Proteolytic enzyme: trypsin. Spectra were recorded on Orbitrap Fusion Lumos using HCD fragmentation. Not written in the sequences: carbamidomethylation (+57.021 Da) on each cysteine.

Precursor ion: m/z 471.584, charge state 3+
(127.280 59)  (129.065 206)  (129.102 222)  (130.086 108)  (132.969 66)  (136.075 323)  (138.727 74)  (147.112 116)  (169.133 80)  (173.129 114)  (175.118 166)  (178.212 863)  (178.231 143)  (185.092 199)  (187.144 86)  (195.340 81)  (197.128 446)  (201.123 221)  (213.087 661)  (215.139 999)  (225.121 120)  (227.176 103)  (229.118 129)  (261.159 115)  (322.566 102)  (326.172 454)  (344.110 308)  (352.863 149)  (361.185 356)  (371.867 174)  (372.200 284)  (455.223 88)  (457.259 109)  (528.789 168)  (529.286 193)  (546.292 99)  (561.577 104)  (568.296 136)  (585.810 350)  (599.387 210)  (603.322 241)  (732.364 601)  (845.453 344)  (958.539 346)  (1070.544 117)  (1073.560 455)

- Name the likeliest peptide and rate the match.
  1. EIPDLLEK[GG]GER | high, 99%

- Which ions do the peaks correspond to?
  175.118,y1
215.139,a2
225.121,b2-H2O
326.172,internal-IPD
361.185,y3
455.223,b4
546.292,b9-H2O²⁺
568.296,b5
585.810,y9²⁺
603.322,y4
732.364,y5
845.453,y6
958.539,y7
1073.560,y8

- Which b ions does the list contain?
  b4 and b5.

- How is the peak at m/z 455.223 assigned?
  The signal at m/z 455.223 corresponds to b4, namely the first 4 residues (EIPD), charge 1+.

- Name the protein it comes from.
  Receptor tyrosine-protein kinase erbB-2 (ERBB2, P04626), residues 930 to 940; the same sequence is also encoded elsewhere (other genes: 1).